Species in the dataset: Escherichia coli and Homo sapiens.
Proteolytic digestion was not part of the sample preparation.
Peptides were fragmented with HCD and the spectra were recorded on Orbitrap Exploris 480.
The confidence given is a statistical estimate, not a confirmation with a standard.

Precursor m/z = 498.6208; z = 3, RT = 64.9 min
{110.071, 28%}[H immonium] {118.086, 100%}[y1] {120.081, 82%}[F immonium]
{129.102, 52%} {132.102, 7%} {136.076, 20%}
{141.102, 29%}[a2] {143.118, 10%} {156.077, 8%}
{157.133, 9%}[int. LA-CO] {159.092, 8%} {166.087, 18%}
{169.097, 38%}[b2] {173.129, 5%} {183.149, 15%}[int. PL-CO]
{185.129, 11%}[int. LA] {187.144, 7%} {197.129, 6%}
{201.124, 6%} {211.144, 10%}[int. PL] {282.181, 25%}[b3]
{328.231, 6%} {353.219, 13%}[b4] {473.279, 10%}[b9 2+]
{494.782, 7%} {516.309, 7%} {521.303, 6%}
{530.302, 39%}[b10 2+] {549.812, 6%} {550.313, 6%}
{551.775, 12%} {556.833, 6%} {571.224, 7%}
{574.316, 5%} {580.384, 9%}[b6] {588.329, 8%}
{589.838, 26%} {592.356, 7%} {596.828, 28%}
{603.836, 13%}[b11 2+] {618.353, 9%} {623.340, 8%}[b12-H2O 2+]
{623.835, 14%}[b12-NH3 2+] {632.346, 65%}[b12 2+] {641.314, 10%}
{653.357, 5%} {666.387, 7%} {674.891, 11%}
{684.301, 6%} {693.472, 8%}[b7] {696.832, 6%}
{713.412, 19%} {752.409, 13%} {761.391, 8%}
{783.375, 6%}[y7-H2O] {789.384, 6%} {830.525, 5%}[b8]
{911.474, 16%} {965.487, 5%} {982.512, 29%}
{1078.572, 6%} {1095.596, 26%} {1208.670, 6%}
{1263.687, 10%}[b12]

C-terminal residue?
V (valine).

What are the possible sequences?
- APLAKVIHDNFGIV	99%